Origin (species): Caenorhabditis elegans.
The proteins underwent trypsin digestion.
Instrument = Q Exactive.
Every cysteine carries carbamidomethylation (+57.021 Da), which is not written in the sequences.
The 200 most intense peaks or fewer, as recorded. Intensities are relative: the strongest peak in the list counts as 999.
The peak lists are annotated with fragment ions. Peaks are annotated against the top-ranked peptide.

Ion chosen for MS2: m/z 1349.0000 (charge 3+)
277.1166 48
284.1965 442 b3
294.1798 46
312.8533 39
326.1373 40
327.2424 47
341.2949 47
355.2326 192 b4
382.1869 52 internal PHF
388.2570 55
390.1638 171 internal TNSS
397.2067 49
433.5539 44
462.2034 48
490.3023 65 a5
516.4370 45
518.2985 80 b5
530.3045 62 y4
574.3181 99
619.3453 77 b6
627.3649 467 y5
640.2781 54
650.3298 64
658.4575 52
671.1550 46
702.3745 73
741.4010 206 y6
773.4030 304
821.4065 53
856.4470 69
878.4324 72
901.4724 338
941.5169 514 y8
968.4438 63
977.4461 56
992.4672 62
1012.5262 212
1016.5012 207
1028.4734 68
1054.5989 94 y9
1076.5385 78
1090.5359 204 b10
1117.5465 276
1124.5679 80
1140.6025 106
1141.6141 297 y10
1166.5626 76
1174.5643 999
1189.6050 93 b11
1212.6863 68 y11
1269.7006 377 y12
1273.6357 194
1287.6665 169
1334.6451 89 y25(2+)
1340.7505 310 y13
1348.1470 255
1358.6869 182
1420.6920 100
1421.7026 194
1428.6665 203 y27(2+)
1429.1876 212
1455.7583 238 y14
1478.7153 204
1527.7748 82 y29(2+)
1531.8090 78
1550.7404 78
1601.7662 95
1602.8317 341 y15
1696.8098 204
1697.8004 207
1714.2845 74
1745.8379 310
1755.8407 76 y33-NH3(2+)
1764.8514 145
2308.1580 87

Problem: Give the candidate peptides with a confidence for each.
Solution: GILAYTEDQVVSTDFVSDTNSSIFDAGASISLNPHFVK
Match probability: 98%

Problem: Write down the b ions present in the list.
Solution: b3, b4, b5, b6, b10 and b11.

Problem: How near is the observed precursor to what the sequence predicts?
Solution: Taking 1348.9953 as the calculated m/z, the error equals +3.5 ppm.

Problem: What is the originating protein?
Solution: Glyceraldehyde-3-phosphate dehydrogenase 2 (gpd-2, P17329), residues 278 to 315 (shared; other genes: 1).